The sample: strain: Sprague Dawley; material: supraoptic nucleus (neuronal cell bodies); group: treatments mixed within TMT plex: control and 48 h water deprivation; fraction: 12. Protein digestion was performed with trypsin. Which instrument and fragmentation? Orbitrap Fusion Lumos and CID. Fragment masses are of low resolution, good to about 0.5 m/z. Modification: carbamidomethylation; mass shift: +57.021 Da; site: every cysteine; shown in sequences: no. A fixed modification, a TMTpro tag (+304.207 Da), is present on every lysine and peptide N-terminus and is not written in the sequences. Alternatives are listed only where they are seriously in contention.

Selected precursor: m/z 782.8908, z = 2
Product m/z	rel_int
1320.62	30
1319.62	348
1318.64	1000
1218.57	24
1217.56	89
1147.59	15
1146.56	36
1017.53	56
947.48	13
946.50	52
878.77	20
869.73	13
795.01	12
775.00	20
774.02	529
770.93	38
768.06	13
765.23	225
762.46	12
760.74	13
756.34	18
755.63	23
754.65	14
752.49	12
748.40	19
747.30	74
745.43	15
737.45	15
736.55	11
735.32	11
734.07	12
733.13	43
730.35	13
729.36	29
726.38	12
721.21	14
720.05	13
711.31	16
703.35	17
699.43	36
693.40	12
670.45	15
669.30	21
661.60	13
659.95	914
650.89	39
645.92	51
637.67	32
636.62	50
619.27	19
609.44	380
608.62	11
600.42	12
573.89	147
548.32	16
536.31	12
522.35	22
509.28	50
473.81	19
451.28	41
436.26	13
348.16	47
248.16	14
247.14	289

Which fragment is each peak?
y_2 247.14; y_3 348.16; b_4-H2O or y_7-NH3 765.23; parent-H2O++ 774.02; b_5 946.50; b_5 13C 947.48; b_6 1017.53; b_7 1146.56; b_7 13C 1147.59; b_8 1217.56; b_8 13C 1218.57; b_9 1318.64; b_9 13C 1319.62

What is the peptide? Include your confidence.
MSLFYAEATPM
Confidence: 0.99

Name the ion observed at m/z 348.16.
What appears at m/z 348.16 is y_3, namely the last 3 residues (TPM), charge 1+.

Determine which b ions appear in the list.
b5, b6, b7, b8 and b9.

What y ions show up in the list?
y2 and y3.